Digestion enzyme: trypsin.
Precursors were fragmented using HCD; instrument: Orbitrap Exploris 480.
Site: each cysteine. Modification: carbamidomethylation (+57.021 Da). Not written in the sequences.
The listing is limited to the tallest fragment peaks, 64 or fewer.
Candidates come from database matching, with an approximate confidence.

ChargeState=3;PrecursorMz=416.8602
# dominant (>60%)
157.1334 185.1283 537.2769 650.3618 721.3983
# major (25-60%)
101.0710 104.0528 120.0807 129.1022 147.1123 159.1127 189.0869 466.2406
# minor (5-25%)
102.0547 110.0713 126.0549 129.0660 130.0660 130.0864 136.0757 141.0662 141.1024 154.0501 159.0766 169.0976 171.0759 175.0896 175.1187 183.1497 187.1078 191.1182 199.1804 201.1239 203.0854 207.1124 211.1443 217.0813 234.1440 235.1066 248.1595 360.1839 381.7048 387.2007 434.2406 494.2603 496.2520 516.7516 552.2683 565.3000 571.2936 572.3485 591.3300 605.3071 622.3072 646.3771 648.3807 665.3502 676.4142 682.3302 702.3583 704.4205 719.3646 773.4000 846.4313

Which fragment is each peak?
| m/z | ion |
|---|---|
| 147.1123 | y1 |
| 248.1595 | y2 |
| 434.2406 | y3 |
| 571.2936 | y4 |
| 846.4313 | y6 |
| 516.7516 | y8^2+ |
| 217.0813 | b2 |
| 129.1022 | y1-H2O |
| 130.0864 | y1-NH3 |
| 682.3302 | y5-NH3 |
| 189.0869 | a2 |
| 101.0710 | Imm-Q |
| 102.0547 | Imm-E |
| 110.0713 | Imm-H |
| 120.0807 | Imm-F |

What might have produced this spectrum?
#1 SEADFQHWTK [99%]

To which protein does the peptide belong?
ABM domain-containing protein (RL3691, Q1MCZ9, Rhizobium johnstonii), residues 62 to 71.

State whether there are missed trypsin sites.
No, none.

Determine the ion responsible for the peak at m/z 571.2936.
At m/z 571.2936: y4, corresponding to the last 4 residues (HWTK), charge 1+.

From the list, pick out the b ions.
b2.